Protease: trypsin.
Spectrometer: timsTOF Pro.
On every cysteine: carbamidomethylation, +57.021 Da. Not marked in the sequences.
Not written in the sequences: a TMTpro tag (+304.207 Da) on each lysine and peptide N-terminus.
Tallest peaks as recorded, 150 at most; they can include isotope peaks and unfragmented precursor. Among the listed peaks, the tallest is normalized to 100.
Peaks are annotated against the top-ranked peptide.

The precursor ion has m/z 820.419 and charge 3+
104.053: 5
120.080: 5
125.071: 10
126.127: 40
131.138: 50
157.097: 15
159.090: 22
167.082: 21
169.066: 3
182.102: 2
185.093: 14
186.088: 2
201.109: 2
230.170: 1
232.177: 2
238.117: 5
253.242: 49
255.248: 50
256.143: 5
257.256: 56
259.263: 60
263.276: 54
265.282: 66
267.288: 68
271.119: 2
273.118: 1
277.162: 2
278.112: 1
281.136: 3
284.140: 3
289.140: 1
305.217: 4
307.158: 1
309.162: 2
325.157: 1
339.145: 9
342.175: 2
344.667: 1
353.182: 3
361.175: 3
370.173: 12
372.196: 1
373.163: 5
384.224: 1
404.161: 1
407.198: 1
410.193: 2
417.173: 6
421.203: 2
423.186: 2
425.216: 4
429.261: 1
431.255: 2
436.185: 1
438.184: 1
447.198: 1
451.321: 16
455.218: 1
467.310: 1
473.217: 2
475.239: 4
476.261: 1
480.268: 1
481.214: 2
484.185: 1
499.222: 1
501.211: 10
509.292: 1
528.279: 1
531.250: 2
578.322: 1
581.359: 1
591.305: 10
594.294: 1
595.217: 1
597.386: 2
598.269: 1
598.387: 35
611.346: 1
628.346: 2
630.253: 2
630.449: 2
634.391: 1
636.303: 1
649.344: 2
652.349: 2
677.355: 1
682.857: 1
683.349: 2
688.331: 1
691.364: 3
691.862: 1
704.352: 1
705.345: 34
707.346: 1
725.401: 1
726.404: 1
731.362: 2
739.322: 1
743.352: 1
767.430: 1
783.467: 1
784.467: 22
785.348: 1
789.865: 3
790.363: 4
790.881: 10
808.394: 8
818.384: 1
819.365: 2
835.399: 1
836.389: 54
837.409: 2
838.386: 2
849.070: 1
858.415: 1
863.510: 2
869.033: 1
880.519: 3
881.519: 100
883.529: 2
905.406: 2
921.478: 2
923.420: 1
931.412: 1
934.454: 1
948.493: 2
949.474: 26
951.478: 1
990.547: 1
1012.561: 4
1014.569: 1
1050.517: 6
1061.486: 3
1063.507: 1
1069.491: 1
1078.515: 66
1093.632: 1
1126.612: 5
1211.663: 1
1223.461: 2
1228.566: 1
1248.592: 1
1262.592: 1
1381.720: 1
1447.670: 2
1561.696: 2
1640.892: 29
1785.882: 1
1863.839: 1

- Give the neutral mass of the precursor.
  2458.235 Da, which is the difference m/z − 1.00728 multiplied by 3.

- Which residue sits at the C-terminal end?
  K = lysine.

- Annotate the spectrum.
  451.321: y1 +K, 598.387: y2 +F, 784.467: y3 +W, 881.519: y4 +P, 1012.561: y5 +M, 1126.612: y6 +N, 1381.720: y9 +PSA, 691.364: y9++, 591.305: b3 +NGD, 705.345: b4 +N, 836.389: b5 +M, 949.474: b6 +L, 1078.515: b7 +E, 1262.592: b9 +PS, 1447.670: b11 +AN, 581.359: y2-NH3, 384.224: y3-NH3++, 863.510: y4-H2O, 682.857: y9-NH3++, 818.384: b5-H2O, 1061.486: b7-NH3, 1561.696: b12-NH3, 677.355: a4, 808.394: a5, 921.478: a6, 1050.517: a7, 273.118: internal-SAN, 370.173: internal-PSAN, 404.161: internal-SANM, 501.211: internal-PSANM, 598.269: internal-PSANMP, 104.053: imm. M, 120.080: imm. F, 159.090: imm. W, 126.127: tag reporter, 131.138: tag reporter, 691.862: y9++ isotope

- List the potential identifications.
  NGDNMLEPSANMPWFK
Probability: 99%